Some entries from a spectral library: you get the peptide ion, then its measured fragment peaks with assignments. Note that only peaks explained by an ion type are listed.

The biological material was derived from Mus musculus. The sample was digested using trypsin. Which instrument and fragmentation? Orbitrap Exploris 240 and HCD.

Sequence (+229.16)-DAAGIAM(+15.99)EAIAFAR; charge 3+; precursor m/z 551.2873
112.085 2 R-NH3 immonium
120.079 7 F immonium
157.131 4 internal IA-CO
175.116 17 y1
185.126 5 internal IA
191.115 3 internal AF-CO
219.076 6 internal AM(+15.99)
219.109 8 internal AF
229.126 6 y2-NH3
230.166 5 intact tag
246.152 4 y2
249.086 2 internal M(+15.99)E-CO
256.161 2 internal AIA
259.070 2 internal M(+15.99)E-H2O
277.081 7 internal M(+15.99)E
345.192 6 b1
348.117 10 internal AM(+15.99)E
376.192 8 y3-NH3
393.218 9 y3
416.227 8 b2
447.228 3 y4-NH3
464.254 32 y4
487.264 18 b3
516.290 4 a4
544.284 100 b4
577.336 32 y5
629.373 19 a5
648.372 28 y6
657.366 61 b5
700.406 4 a6
728.401 37 b6
759.404 6 y7-H2O
777.411 28 y7
860.447 14 y8-CH4SO
931.483 8 y9-CH4SO
Match probability: 99%

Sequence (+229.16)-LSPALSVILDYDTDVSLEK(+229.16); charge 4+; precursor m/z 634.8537
136.074 19 Y immonium
230.166 29 intact tag
251.099 19 internal DY-CO
279.094 25 internal DY
376.270 64 y1
430.281 36 b2
505.310 81 y2
598.367 61 b4
618.393 51 y3
705.423 81 y4
711.448 31 b5
780.468 100 b6-H2O
798.481 54 b6
804.493 16 y5
897.547 31 b7
1010.633 13 b8
1020.567 22 y7
Match probability: 99%

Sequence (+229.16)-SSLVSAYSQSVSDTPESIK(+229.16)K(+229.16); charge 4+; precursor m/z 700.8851
136.074 97 Y immonium
159.110 9 internal VS-CO
187.105 6 internal VS
198.084 8 internal SQ-H2O
216.095 15 internal SQ
230.166 19 intact tag
251.099 5 internal YS
285.115 14 internal SQS-H2O
286.099 5 internal SDT-H2O
303.125 5 internal SQS
304.109 5 internal SDT
367.265 5 y2++
376.270 13 y1
404.228 10 b2
467.322 18 y4++
489.316 8 a3
517.310 44 b3
531.842 7 y5++
580.367 83 y6++
588.383 6 a4
616.377 51 b4
630.890 59 y7++
685.397 39 b5-H2O
688.402 22 y8++
703.407 61 b5
722.913 10 y9-H2O++
731.917 77 y9++
733.521 12 y2
746.449 13 a6
756.432 27 b6-H2O
774.443 100 b6
781.451 24 y10++
815.961 6 y11-H2O++
824.966 30 y11++
846.604 4 y3
880.483 4 y12-NH3++
888.994 4 y12++
909.509 7 a7
932.510 5 y13++
933.634 8 y4
937.504 34 b7
1006.524 8 b8-H2O
1024.535 14 b8
1062.678 4 y5
1159.725 22 y6
1221.603 6 b10-H2O
1462.826 4 y9
Match probability: 99%

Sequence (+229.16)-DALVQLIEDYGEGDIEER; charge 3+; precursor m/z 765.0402
136.074 22 Y immonium
158.090 3 y1-NH3
175.116 16 y1
187.068 4 internal GE
199.177 6 internal LI-CO
214.151 2 internal QL-CO
215.136 3 internal IE-CO
227.172 3 internal LI
228.131 4 internal VQ
230.166 4 intact tag
242.146 2 internal QL
243.130 4 internal IE
245.073 3 internal ED
287.130 3 y2-NH3
302.093 2 internal EGD
304.157 16 y2
345.191 4 b1
358.155 4 internal IED
359.114 3 internal GEGD
388.233 2 a2
416.228 15 b2
433.197 5 y3
501.315 6 a3
529.310 66 b3
546.279 25 y4
600.382 4 a4
628.376 67 b4
661.303 4 y5
718.323 23 y6
728.438 8 a5
756.432 100 b5
829.353 2 y7-H2O
841.519 4 a6
847.364 9 y7
852.488 2 b6-NH3
869.514 36 b6
904.384 36 y8
982.596 3 b7
1067.444 26 y9
1182.468 15 y10
1226.662 5 b9
1293.499 6 y11-H2O
1311.509 18 y11
1424.591 5 y12
Match probability: 99%